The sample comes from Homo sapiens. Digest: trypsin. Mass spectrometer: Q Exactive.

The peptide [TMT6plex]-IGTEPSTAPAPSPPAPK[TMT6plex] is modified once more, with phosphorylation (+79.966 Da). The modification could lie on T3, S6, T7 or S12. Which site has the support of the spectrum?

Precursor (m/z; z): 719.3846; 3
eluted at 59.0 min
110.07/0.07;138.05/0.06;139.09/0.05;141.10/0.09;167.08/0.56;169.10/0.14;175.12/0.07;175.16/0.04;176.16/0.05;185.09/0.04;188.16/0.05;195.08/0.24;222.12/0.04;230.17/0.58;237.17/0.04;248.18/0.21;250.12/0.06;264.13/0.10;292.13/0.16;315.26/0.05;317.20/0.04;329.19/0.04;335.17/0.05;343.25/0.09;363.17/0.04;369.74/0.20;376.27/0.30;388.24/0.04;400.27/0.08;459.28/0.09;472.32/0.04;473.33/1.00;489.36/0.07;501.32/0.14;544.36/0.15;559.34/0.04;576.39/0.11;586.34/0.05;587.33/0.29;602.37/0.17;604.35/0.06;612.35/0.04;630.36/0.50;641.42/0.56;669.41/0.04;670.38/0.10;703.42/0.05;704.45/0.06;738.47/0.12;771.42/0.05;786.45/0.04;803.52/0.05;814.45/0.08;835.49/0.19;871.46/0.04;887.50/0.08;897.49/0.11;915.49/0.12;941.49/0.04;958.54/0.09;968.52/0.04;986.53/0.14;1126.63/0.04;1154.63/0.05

site: S12 | peptide: [TMT6plex]-IGTEPSTAPAPS[Phospho]PPAPK[TMT6plex]. ion(s): b7+ at 915.49, b8+ at 986.53 and b10+ at 1154.63 | fits: S12 | does not fit: T7. Checked against b6+ at 814.45, b7+ at 915.49 and b8+ at 986.53: S12 fits, no fit for S6. Judged by b3+ at 501.32, b4+ at 630.36 and b8+ at 986.53, the fit is to S12 and not to T3.

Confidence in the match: 99%
Explained peaks: 141.10 = internal AP-CO; 167.08 = internal PS-H2O; 169.10 = internal AP; 185.09 = internal PS; 230.17 = cleaved tag; 237.17 = y2++; 315.26 = a1+; 343.25 = b1+; 369.74 = y5++; 376.27 = y1+; 400.27 = b2+; 473.33 = y2+; 501.32 = b3+; 544.36 = y3+; 602.37 = a4+; 612.35 = b4-H2O+; 630.36 = b4+; 641.42 = y4+; 738.47 = y5+; 786.45 = a6+; 814.45 = b6+; 887.50 = a7+; 897.49 = b7-H2O+; 915.49 = b7+; 958.54 = a8+; 968.52 = b8-H2O+; 986.53 = b8+; 1126.63 = a10+; 1154.63 = b10+